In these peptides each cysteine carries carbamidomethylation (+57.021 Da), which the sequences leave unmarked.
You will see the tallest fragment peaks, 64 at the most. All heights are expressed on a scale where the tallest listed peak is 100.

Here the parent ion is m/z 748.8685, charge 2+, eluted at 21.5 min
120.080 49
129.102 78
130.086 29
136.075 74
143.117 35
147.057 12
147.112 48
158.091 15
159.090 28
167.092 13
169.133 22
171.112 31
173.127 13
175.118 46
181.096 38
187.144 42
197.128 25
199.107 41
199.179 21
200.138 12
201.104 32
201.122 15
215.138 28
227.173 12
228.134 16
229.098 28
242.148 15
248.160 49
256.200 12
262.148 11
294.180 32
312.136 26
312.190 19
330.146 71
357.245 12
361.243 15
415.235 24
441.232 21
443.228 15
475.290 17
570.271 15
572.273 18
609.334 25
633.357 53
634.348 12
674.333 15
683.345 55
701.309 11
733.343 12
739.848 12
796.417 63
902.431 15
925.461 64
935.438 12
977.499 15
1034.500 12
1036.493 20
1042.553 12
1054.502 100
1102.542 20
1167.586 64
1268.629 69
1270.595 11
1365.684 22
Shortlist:
* MPTLEEYGTNLTK, probability 99%
Formula: C65H105N15O23S
Precursor error: -0.3 ppm
Explained intensity: 73%
Bonds covered: 11 of 12
Ions assigned: 1054.502 is y9+ | 129.102 is y1-H2O+ | 136.075 is immonium Y | 330.146 is b3+ | 1268.629 is y11+ | 1167.586 is y10+ | 925.461 is y8+ | 796.417 is y7+ | 683.345 is y12++ | 633.357 is y6+ | 248.160 is y2+ | 147.112 is y1+ | 187.144 is internal TL-CO | 199.107 is internal PT | 181.096 is internal PT-H2O | 294.180 is internal PTL-H2O | 201.104 is a2+ | 171.112 is internal PT-CO | 130.086 is y1-NH3+ | 229.098 is b2+ | 215.138 is internal TL | 312.136 is b3-H2O+ | 197.128 is internal TL-H2O | 415.235 is a4+ | 1365.684 is y12+ | 441.232 is internal PTLE | 1036.493 is y9-H2O+ | 312.190 is internal PTL | 572.273 is b5+ | 475.290 is y4+ | 228.134 is internal NL | 361.243 is y3+ | 443.228 is b4+ | 570.271 is internal PTLEE | 200.138 is internal NL-CO | 701.309 is b6+

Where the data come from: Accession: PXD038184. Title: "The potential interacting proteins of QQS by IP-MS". Organism(s): Arabidopsis thaliana. Conditions of this sample: material: anthers; time: flower stage 12-15; extract: immunoprecipitate. Enzyme used for proteolysis: trypsin. Acquired on LTQ with HCD.